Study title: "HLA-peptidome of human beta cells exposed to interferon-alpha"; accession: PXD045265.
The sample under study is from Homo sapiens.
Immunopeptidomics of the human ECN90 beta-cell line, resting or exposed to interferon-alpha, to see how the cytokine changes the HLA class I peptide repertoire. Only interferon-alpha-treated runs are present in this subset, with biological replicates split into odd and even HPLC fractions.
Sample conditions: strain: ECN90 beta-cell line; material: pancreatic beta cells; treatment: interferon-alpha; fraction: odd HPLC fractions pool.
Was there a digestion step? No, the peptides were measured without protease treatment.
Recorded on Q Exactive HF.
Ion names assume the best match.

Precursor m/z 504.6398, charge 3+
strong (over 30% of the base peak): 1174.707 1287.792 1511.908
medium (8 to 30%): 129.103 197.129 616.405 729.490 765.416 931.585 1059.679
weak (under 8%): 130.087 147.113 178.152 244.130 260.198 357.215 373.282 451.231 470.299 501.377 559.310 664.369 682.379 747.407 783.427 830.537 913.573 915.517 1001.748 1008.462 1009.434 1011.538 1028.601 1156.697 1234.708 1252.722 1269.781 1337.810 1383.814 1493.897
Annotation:
  129.103 y1-H2O
  130.087 y1-NH3
  147.113 y1
  197.129 a2
  244.130 internal DK
  260.198 y2
  357.215 internal IDK
  373.282 y3
  470.299 internal LIDK
  501.377 y4
  616.405 y5
  664.369 b6-H2O
  682.379 b6
  729.490 y6
  765.416 b7-H2O
  783.427 b7
  830.537 y7
  913.573 y8-H2O
  931.585 y8
  1011.538 b9
  1059.679 y9
  1156.697 y10-H2O
  1174.707 y10
  1234.708 b11-H2O
  1252.722 b11
  1269.781 y11-H2O
  1287.792 y11
  1511.908 parent
Top candidate: (pyro)-QLIDKTTLDKLLK (99%)
Modifications: cyclisation to pyroglutamate on the N-terminus
Chemical formula: C69H122N16O21
Monoisotopic mass: 1510.8970 Da
Precursor error: +0.3 ppm
Explained intensity: 89%
Bonds covered: 11 of 12
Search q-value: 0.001
Protein's organism: Homo sapiens
Precursor neutral mass: 1510.898 Da